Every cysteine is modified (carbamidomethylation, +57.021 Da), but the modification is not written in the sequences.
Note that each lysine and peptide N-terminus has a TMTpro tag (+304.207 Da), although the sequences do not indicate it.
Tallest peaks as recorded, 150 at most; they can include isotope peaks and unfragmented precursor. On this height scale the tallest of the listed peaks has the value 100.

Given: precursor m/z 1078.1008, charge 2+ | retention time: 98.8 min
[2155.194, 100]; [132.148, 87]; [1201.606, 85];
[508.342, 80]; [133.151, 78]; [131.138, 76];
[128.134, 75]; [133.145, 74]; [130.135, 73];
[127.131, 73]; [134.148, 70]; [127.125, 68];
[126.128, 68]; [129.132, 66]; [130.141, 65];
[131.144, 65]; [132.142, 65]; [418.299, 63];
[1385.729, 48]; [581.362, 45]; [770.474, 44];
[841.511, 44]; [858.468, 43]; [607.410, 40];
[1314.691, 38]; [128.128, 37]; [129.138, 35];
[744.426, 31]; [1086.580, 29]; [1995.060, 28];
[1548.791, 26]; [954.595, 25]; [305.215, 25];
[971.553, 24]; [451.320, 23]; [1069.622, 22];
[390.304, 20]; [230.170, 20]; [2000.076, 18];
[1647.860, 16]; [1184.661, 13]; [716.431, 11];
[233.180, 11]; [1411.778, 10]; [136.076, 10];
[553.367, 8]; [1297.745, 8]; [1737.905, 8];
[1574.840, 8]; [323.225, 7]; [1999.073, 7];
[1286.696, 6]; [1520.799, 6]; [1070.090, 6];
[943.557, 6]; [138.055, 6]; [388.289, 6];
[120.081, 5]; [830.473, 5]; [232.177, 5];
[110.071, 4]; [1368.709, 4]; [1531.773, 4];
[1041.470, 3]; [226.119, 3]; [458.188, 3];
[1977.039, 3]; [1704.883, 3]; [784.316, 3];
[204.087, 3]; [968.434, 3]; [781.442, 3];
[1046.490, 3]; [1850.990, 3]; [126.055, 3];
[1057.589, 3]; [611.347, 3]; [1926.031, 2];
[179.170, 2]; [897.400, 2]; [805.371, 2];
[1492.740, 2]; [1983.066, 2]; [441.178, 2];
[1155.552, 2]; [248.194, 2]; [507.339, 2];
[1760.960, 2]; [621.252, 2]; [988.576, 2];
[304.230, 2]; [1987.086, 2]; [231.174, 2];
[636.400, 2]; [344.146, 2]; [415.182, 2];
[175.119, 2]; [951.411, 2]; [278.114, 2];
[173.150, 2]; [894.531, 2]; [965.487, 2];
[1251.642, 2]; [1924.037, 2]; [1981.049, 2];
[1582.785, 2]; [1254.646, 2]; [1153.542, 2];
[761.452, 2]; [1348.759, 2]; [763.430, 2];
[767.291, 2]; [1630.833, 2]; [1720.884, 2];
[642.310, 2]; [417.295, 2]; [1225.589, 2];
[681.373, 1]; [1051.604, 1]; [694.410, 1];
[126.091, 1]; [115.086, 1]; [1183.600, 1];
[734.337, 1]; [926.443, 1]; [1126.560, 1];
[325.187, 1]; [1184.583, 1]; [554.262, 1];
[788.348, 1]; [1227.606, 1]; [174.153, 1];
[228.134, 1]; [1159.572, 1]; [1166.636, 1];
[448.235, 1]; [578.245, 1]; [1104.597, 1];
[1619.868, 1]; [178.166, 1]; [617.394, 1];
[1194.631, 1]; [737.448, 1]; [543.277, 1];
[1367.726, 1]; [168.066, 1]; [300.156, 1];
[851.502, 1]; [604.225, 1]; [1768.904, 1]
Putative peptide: LYYNLDDIAYVGK [almost certain, 99%]
Modified residues: only the fixed ones
Calculated mass: 2154.1858 Da
Share of listed intensity explained: 89%
Bonds covered: 12 of 12
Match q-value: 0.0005
From protein: Dihydrolipoamide acetyltransferase component of pyruvate dehydrogenase complex (Dbt, F7EMY8)
Species: Rattus norvegicus
Measured neutral mass: 2154.187 Da
Residues whose order the peaks leave open: none
Interpreted peaks: 126.13 reporter | 127.13 reporter | 127.13 reporter | 128.13 reporter | 128.13 reporter | 129.13 reporter | 129.14 reporter | 130.14 reporter | 130.14 reporter | 131.14 reporter | 131.14 reporter | 132.14 reporter | 132.15 reporter | 133.15 reporter | 133.15 reporter | 134.15 reporter | 136.08 imm(Y) | 228.13 internal-NL | 278.11 internal-YN | 300.16 internal-DIA | 305.22 tag ion | 344.15 internal-LDD | 390.30 a(1)+ | 415.18 internal-DDIA | 418.30 b(1)+ | 441.18 internal-YYN | 451.32 y(1)+ | 458.19 internal-NLDD | 508.34 y(2)+ | 553.37 a(2)+ | 554.26 internal-YYNL | 581.36 b(2)+ | 607.41 y(3)+ | 716.43 a(3)+ | 744.43 b(3)+ | 770.47 y(4)+ | 830.47 a(4)+ | 841.51 y(5)+ | 858.47 b(4)+ | 943.56 a(5)+ | 954.60 y(6)+ | 971.55 b(5)+ | 1051.60 y(7)-H2O+ | 1069.62 y(7)+ | 1086.58 b(6)+ | 1166.64 y(8)-H2O+ | 1183.60 b(7)-H2O+ | 1184.58 b(7)-NH3+ | 1201.61 b(7)+ | 1286.70 a(8)+ | 1297.75 y(9)+ | 1314.69 b(8)+ | 1367.73 b(9)-H2O+ | 1368.71 b(9)-NH3+ | 1385.73 b(9)+ | 1411.78 y(10)+ | 1520.80 a(10)+ | 1531.77 b(10)-NH3+ | 1548.79 b(10)+ | 1574.84 y(11)+ | 1619.87 a(11)+ | 1630.83 b(11)-NH3+ | 1647.86 b(11)+ | 1704.88 b(12)+ | 1720.88 y(12)-NH3+ | 1737.91 y(12)+ | 2155.19 p+

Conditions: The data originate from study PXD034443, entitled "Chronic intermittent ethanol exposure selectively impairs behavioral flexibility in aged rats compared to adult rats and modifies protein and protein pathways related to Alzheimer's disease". Sample organism: Rattus norvegicus. The sample: material: hippocampus; time: young adult (8 weeks old at start); tmt mix: ethanol gavage and water gavage rats; fraction: 9. Proteins were digested with trypsin. Instrument for these spectra: Q Exactive HF.